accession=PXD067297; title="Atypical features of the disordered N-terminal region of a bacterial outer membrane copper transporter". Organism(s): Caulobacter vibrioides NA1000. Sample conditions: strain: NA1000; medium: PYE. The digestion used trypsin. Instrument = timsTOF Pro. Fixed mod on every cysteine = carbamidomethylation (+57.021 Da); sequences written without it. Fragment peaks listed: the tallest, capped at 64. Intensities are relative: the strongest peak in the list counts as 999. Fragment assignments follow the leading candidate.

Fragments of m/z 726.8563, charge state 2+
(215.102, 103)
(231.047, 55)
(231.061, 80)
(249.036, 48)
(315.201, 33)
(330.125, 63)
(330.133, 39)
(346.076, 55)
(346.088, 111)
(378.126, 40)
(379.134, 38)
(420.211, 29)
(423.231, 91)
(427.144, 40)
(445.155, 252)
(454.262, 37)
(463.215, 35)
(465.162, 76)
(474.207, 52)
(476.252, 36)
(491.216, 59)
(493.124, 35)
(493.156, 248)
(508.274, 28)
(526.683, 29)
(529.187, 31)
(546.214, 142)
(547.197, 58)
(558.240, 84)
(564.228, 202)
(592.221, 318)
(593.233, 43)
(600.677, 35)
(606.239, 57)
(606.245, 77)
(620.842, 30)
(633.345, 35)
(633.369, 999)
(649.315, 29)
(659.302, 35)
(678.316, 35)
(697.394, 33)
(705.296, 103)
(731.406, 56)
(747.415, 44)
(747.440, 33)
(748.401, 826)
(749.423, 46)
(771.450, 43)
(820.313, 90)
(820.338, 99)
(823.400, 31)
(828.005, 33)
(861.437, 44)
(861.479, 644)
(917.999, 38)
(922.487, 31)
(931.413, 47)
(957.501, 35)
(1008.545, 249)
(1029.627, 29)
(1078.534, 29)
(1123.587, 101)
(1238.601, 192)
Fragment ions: y3 +TFR 423.23, y5 +PL 633.37, y6 +D 748.40, y7 +I 861.48, y8 +F 1008.55, y9 +D 1123.59, y10 +D 1238.60, b2 +VD 215.10, b3 +D 330.13, b4 +D 445.16, b5 +F 592.22, b6 +I 705.30, b7 +D 820.34, b4-18 427.14, a5 564.23, int DD 231.06, int DDD 346.09, int DDF 378.13, int DDDF 493.16
Ranked matches:
1. VDDDFIDPLTFR (0.99)
Elemental formula: C66H97N15O22
Calculated mass: 1451.6933 Da
Precursor mass error: +3.3 ppm
Matched intensity: 70%
Cleavages seen: 7 of 11
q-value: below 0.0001
Protein: Circularly permuted ATP-grasp type 2 protein (CCNA_01674, A0A0H3C758)
Precursor neutral mass: 1451.698 Da